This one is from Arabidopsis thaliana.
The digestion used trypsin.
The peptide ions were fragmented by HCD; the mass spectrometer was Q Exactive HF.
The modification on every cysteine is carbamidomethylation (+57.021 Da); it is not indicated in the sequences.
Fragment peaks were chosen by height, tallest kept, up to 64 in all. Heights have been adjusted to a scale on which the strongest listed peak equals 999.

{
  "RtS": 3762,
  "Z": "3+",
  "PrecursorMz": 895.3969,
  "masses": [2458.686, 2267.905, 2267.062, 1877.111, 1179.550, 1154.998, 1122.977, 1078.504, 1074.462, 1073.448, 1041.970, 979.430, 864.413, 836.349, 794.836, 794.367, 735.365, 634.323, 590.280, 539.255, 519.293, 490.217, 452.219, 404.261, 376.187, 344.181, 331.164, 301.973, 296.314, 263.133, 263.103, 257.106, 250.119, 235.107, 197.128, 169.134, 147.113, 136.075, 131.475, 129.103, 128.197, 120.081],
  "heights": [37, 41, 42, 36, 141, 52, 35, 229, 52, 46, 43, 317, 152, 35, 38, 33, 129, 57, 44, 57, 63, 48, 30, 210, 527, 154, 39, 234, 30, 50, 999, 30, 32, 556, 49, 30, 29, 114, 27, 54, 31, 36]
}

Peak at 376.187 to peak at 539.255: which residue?
The gap amounts to 163.068; the matching residue is tyrosine (Y) at residue mass 163.063.

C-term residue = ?
Lysine, written K.

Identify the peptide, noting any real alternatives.
DFLYTDM[Oxidation]KTENMTVDETDDTRK (probable, 85%); or DFLYTDMKTENM[Oxidation]TVDETDDTRK (outside chance, 15%)
These differ only in where the modification sits.

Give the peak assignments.
* 120.081 = imm. F
* 129.103 = y1-H2O
* 136.075 = imm. Y
* 147.113 = y1
* 235.107 = a2
* 263.103 = b2
* 376.187 = b3
* 404.261 = y3
* 490.217 = y8++
* 519.293 = y4
* 539.255 = b4
* 590.280 = y10++
* 634.323 = y5
* 735.365 = y6
* 794.836 = b13-H2O++
* 864.413 = y7
* 979.430 = y8
* 1074.462 = b18-H2O++
* 1078.504 = y9
* 1154.998 = y19++
* 1179.550 = y10

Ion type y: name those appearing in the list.
y1, y3, y4, y5, y6, y7, y8, y9, y10 and y19.

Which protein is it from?
Putative ion channel POLLUX-like 1 (At5g02940, Q8VZM7), residues 497 to 518 (not unique: other genes encoding it, 3).

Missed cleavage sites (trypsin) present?
Yes: after K8 and R21 (2 in all).